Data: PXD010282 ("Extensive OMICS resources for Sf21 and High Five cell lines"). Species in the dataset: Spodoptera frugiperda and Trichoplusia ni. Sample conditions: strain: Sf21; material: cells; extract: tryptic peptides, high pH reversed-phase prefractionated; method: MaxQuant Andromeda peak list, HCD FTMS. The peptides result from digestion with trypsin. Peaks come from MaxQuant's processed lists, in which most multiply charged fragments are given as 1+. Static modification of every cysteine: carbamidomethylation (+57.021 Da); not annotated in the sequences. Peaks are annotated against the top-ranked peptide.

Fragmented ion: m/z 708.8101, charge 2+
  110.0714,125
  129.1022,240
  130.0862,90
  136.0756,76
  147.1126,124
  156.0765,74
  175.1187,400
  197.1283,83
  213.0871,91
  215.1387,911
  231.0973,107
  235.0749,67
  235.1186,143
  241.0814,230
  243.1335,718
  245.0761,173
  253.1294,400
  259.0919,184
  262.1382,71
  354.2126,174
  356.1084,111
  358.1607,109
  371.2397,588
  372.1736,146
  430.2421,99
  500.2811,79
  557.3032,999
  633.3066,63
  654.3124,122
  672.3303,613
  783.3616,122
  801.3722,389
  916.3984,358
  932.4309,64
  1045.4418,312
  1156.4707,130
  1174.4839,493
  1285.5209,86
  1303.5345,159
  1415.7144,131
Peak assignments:
mz,ion
175.1187,y(1)
371.2397,y(3)
500.2811,y(4)
557.3032,y(5)
672.3303,y(6)
801.3722,y(7)
916.3984,y(8)
1045.4418,y(9)
1174.4839,y(10)
1303.5345,y(11)
243.1335,b(2)
372.1736,b(3)
354.2126,y(3)-NH3
783.3616,y(7)-H2O
1156.4707,y(10)-H2O
1285.5209,y(11)-H2O
215.1387,a(2)
197.1283,PV internal
231.0973,EE-CO internal
241.0814,EE-H2O internal
245.0761,ED internal
259.0919,EE internal
Top hit: IEEEDEN(+0.98)GEPVR (0.99)
Modified residues: deamidation on N7 | Elemental formula: C57H89N15O27 | Calculated monoisotopic mass: 1415.6052 Da | Explained intensity: 77% | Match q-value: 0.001 | Neutral mass: 1415.606 Da | Order not shown by the fragments: P10-V11